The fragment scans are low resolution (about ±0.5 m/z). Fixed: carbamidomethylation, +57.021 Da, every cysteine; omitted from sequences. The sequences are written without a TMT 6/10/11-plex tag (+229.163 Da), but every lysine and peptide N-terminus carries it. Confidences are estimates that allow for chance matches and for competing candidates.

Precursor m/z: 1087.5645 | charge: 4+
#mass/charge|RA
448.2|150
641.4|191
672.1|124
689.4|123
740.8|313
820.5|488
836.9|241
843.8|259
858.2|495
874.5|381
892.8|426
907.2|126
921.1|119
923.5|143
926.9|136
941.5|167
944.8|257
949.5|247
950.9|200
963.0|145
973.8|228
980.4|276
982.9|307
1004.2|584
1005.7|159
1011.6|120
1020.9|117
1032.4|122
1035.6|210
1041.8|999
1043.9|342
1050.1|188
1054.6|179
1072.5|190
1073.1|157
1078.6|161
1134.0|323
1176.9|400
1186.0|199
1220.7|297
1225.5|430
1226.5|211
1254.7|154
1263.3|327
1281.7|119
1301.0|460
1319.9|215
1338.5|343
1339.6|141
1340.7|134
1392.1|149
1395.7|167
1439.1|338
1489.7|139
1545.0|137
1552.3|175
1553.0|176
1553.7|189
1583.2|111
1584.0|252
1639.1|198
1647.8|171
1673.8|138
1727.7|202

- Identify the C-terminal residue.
  R, that is, arginine.

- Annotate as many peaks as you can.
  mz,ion
448.2,y4
689.4,y6 +QI
820.5,y7 +M
949.5,y8 +E
1078.6,y9 +E
1225.5,y10 +F
1727.7,y15
1395.7,y22^2+
1439.1,y23^2+ +S
1583.2,y26^2+ +STT
641.4,b4
740.8,b5 +V
941.5,b8 +GGS
1673.8,b15
1186.0,b19^2+
874.5,b21^3+ +HL
1004.2,b25^3+
1041.8,b26^3+ +L
1134.0,b28^3+ +FE
1220.7,b30^3+ +EM
1263.3,b31^3+ +Q
1301.0,b32^3+ +I
1319.9,b33^3+ +G
1392.1,b35^3+ +SE
923.5,b8-H2O
921.1,y16^2+ or b23-H2O^3+
1176.9,b29^3+ or b19-H2O^2+
1226.5,y10 isotope

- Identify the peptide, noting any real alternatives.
  VIQAVGGSIQSTTSDIKPEHLGTCALFEEMQIGSER - very high

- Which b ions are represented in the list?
  b4, b5, b8, b15, b19, b21, b25, b26, b28, b30, b31, b32, b33 and b35.

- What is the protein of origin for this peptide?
  T-complex protein 1 subunit eta (CCT7, P42943), residues 326 to 361.

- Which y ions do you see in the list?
  y4, y6, y7, y8, y9, y10, y15, y22, y23 and y26.

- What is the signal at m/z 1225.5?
  The peak at m/z 1225.5 comes from y10, that is, the last 10 residues (FEEMQIGSER), charge 1+.